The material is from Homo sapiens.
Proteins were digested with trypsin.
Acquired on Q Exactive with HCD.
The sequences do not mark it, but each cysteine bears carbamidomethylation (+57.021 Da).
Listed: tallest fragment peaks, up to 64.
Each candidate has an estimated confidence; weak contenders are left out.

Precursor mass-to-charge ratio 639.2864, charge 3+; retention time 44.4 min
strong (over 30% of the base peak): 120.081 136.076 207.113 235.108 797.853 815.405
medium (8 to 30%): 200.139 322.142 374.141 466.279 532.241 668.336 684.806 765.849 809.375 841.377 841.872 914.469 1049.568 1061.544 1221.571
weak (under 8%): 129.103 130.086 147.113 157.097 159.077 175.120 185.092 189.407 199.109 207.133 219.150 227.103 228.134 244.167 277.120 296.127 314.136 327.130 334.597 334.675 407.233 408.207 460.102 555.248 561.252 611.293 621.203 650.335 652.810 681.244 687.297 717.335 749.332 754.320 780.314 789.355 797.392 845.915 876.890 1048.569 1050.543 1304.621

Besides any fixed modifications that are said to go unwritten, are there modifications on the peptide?
Yes, list oxidation on M6.

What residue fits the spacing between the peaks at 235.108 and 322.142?
The match is serine (S): gap 87.034, residue mass 87.032.

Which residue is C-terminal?
Lysine, written K.

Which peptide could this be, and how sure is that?
YASPEM(+15.99)CFVFSDRYK
Confidence: 99%

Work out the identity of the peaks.
136.076 Imm-Y, 207.113 a2, 235.108 b2, 815.405 y6, 120.081 Imm-F, 797.853 y12^2, 668.336 y5, 841.872 y13^2 isotope, 914.469 y7, 841.377 y13^2, 809.375 y13-CH4SO^2, 684.806 y10^2, 466.279 y3, 1061.544 y8, 374.141 PEM(+15.99) internal, 532.241 y12^3, 1221.571 y9, 322.142 b3, 876.890 y14^2, 749.332 y11^2, 159.077 AS internal, 652.810 y10-CH4SO^2, 227.103 PE internal, 296.127 SPE-H2O internal, 129.103 y1-H2O, 157.097 SP-CO internal, 797.392 y6-H2O, 561.252 y13^3, 147.113 y1, 650.335 y5-H2O, 130.086 y1-NH3, 681.244 PEM(+15.99)CF internal, 717.335 y11-CH4SO^2, 408.207 y6^2, 199.109 PE-CO internal, 789.355 y12-NH3^2, 1304.621 y10-CH4SO, 314.136 SPE internal, 185.092 SP internal, 611.293 y9^2, 334.675 y5^2